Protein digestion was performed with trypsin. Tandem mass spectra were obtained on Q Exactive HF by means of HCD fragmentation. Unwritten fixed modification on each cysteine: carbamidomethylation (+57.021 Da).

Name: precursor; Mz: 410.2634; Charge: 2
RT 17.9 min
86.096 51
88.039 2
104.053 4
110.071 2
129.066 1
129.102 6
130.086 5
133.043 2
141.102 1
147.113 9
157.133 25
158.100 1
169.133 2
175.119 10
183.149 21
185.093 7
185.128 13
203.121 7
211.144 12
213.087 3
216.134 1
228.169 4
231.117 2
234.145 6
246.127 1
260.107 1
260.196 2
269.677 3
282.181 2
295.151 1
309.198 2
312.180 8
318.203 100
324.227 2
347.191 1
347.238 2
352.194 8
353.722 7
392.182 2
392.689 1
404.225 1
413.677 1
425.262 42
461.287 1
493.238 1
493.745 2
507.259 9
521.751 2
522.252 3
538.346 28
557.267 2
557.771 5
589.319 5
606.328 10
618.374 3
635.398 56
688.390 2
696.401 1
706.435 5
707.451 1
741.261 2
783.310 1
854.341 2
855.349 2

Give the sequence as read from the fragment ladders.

The precursor ion (m/z 410.2634, charge 2+) has a neutral mass of 818.512 Da.

y ions read from the C-terminal end; the starting point is water plus a proton (19.018):
y1 175.119: +156.101 = R
y2 312.180: +137.061 = H
y3 425.262: +113.082 = L/I
y4 538.346: +113.084 = L/I
y5 635.398: +97.052 = P
y6 706.435: +71.037 = A
Final y -> MH+: 113.08 = L/I

b series, N-terminal end first, starting from the mass of a proton (1.007):
b2 185.128: +184.121 = possibly A + L/I
b3 282.181: +97.053 = P

We match the spectrum to LAPLLHR, calculated mass 818.513 Da. The mass differences alone cannot distinguish L from I.

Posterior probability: 99%
Ions assigned: {"86.10": "L/I immonium", "110.07": "H immonium", "157.13": "a2", "175.12": "y1", "183.15": "internal-PL-CO", "185.13": "b2", "211.14": "internal-PL", "269.68": "y4++", "282.18": "b3", "295.15": "y2-NH3", "312.18": "y2", "318.20": "y5++", "324.23": "internal-PLL", "353.72": "y6++", "425.26": "y3", "461.29": "internal-PLLH", "538.35": "y4", "618.37": "y5-NH3", "635.40": "y5", "706.44": "y6"}